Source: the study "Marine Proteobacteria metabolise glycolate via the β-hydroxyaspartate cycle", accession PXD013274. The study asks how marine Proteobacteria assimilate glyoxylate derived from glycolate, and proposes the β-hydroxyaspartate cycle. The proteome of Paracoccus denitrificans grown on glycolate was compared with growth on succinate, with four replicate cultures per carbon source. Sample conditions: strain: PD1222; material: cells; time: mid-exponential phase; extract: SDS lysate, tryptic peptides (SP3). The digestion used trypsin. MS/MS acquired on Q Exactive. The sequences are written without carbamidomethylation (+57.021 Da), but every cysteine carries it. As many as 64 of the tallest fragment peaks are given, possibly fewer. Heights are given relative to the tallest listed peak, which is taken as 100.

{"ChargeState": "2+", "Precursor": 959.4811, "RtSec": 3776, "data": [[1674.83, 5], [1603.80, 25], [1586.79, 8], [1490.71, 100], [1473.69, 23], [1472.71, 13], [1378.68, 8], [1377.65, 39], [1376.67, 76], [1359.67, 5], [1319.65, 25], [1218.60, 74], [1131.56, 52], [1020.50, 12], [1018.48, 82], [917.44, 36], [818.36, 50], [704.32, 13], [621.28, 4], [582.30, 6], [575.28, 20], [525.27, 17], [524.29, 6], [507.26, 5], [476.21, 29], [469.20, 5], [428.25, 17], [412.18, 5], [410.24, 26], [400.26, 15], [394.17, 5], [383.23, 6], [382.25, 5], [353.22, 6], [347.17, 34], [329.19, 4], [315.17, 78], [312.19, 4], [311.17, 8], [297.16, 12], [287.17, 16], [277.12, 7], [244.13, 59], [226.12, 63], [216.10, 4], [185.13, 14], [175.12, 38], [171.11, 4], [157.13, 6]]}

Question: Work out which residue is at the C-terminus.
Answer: R, arginine.

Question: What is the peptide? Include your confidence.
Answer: GSVALNGTSLTVNEVEGDR
Probability: 0.99

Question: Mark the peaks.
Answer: {"1490.71": "y14", "1018.48": "y9", "315.17": "b4", "1376.67": "y13", "1218.60": "y11", "226.12": "b3-H2O", "244.13": "b3", "1131.56": "y10", "818.36": "y7", "175.12": "y1", "917.44": "y8", "347.17": "y3", "476.21": "y4", "410.24": "b5-H2O", "1319.65": "y12", "1603.80": "y15", "1473.69": "y14-NH3", "575.28": "y5", "428.25": "b5", "525.27": "b6-NH3", "287.17": "a4", "400.26": "a5", "185.13": "internal AL", "704.32": "y6", "1472.71": "y14-H2O", "297.16": "b4-H2O", "157.13": "internal AL-CO", "524.29": "b6-H2O", "1674.83": "y16", "171.11": "internal VA"}

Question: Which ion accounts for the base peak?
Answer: m/z 1490.71 = y14; the last 14 residues (NGTSLTVNEVEGDR), charge 1+.